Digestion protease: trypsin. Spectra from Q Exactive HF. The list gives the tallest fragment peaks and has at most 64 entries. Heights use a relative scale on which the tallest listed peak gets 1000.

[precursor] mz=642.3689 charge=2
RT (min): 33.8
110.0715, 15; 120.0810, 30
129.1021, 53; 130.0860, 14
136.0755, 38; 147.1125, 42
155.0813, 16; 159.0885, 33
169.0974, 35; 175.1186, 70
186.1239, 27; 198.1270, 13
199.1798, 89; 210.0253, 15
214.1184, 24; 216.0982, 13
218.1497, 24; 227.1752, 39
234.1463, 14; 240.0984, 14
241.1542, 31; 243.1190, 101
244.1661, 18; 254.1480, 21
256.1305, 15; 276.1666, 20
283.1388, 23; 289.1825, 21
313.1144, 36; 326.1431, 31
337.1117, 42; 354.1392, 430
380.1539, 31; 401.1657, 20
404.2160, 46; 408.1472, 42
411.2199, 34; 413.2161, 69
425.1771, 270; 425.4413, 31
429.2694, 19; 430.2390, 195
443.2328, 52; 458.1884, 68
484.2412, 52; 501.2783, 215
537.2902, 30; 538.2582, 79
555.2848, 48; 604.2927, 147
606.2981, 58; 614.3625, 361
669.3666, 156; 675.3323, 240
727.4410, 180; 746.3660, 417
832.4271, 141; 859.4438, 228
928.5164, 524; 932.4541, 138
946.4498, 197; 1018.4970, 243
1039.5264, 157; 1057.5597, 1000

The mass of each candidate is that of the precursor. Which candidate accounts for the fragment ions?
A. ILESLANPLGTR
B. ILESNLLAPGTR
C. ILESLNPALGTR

Candidate B. Matched fragment ions of the b and y series: 5 for A, 9 for B and 6 for C.

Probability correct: 0.99
Peaks accounted for:
* 155.0813 = internal PG
* 169.0974 = internal AP
* 175.1186 = y(1)
* 199.1798 = a(2)
* 227.1752 = b(2)
* 256.1305 = internal PGT
* 276.1666 = y(2)
* 413.2161 = y(4)-NH3
* 430.2390 = y(4)
* 501.2783 = y(5)
* 614.3625 = y(6)
* 727.4410 = y(7)
* 928.5164 = y(9)
* 1057.5597 = y(10)